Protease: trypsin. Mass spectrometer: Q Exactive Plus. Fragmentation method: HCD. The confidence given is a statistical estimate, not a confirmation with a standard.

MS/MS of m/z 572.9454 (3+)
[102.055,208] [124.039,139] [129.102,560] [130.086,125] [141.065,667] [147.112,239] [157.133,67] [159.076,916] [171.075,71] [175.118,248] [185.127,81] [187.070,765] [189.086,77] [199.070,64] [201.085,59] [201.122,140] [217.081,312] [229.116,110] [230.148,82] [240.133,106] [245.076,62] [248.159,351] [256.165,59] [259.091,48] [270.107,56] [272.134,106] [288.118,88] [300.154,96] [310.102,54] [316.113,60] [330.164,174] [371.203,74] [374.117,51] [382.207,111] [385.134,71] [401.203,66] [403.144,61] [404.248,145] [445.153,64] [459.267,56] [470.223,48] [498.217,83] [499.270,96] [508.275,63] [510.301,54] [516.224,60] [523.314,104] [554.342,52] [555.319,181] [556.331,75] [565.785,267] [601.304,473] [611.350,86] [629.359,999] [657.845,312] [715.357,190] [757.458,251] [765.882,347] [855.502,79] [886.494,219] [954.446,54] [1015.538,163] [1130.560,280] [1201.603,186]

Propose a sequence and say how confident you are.
GETDLADEEKPQGVTK (99%)

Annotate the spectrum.
629.359 y6 | 159.076 a2 | 187.070 b2 | 129.102 y1-H2O | 601.304 y11++ | 248.159 y2 | 765.882 y14++ | 657.845 y12++ | 217.081 int. TD | 1130.560 y10 | 565.785 y10++ | 757.458 y7 | 147.112 y1 | 886.494 y8 | 102.055 Imm-E | 715.357 y13++ | 1201.603 y11 | 330.164 int. TDL | 1015.538 y9 | 404.248 y4 | 201.122 int. VT | 130.086 y1-NH3 | 382.207 int. PQGV | 229.116 int. DL | 499.270 y9-H2O++ | 300.154 int. DLA | 288.118 b3 | 611.350 y6-H2O | 498.217 b5-H2O | 230.148 y2-H2O | 185.127 int. LA | 189.086 int. TD-CO | 385.134 b4-H2O | 157.133 int. LA-CO | 401.203 int. TDLA | 199.070 int. TD-H2O | 445.153 int. ADEE | 508.275 y9++ | 245.076 int. DE | 403.144 b4 | 516.224 b5 | 316.113 int. ADE | 270.107 b3-H2O | 374.117 int. DEE | 259.091 int. EE

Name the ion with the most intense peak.
The peak at m/z 629.359 is the ion y6, which here means the last 6 residues (PQGVTK), charge 1+.

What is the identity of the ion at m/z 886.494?
What appears at m/z 886.494 is y8, namely the last 8 residues (EKPQGVTK), charge 1+.